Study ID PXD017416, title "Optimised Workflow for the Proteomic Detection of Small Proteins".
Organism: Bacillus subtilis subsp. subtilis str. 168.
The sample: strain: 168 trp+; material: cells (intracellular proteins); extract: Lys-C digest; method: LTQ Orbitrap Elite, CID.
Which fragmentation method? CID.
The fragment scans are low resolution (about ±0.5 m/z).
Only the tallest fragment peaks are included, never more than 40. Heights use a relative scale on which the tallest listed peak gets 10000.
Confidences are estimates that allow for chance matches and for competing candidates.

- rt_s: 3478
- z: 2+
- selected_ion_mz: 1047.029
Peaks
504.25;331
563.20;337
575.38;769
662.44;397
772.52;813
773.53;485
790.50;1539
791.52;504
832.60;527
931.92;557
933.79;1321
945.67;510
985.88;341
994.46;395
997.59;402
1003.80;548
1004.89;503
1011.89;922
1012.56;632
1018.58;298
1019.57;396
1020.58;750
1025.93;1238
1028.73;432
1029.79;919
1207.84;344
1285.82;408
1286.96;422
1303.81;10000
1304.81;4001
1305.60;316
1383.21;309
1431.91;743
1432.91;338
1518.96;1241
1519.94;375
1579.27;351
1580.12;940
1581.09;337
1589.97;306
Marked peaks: 832.60 (y7), 945.67 (y8 +L), 1303.81 (y11 +PNF), 1431.91 (y12 +Q), 1518.96 (y13 +S), 1589.97 (y14 +A), 933.79 (y16^2 +FE), 504.25 (b4), 662.44 (b6 +AS), 790.50 (b7 +Q), 1285.82 (y11-H2O), 772.52 (b7-H2O), 791.52 (b7 13C), 1304.81 (y11 13C), 1432.91 (y12 13C), 1519.94 (y13 13C)
Best hit: NIFEASQPNFLEQLDLSK (highly likely)
Modified residues: none
Monoisotopic mass: 2092.0477 Da
Matched intensity: 64%
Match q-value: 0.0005
Protein: Thiazole synthase (thiG, O31618)
Location: 48-65
Organism: Bacillus subtilis
Measured neutral mass: 2092.043 Da
Specificity: one end was not made by the enzyme
Order taken from the database: N1-I2, F3-E4, P8-F10, E12-K18